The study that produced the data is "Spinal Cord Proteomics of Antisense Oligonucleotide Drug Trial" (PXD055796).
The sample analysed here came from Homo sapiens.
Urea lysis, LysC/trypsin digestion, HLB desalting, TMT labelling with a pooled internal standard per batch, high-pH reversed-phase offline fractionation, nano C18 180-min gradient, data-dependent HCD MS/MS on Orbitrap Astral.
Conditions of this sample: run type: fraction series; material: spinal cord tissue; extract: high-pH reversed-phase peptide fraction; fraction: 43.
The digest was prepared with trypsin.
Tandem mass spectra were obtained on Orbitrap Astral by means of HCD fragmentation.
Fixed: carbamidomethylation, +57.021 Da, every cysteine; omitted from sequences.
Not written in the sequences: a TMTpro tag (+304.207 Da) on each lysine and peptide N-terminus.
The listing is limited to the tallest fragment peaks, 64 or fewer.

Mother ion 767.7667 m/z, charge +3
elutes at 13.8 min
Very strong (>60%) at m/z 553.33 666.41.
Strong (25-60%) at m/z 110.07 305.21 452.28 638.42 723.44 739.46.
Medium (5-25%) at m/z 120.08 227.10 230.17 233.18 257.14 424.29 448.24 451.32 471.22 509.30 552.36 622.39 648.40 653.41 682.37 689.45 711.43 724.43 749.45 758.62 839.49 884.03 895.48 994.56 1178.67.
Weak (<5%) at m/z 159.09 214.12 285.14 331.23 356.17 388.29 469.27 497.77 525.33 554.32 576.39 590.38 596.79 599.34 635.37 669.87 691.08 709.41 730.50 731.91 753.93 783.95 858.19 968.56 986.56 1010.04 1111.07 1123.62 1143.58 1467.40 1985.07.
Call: TFEVNVLAHFWTTK, confident
Theoretical neutral mass: 2300.2814 Da | Precursor mass error: -1.4 ppm | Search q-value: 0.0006 | From protein: Estradiol 17-beta-dehydrogenase 11 (HSD17B11, Q8NBQ5) | Protein's organism: Homo sapiens | Measured neutral mass: 2300.278 Da | Order not shown by the fragments: T1-F2, V4-N5, L7-A8
Peak assignments:
ion	m/z
immonium H	110.07
immonium F	120.08
immonium W	159.09
tag ion	305.21
internal AHF	356.17
y1	451.32
internal HFW	471.22
a2	525.33
y2	552.36
b2	553.33
y3	653.41
b3	682.37
y4	839.49
b5	895.48
y5	986.56
b6	994.56
y6	1123.62
b8	1178.67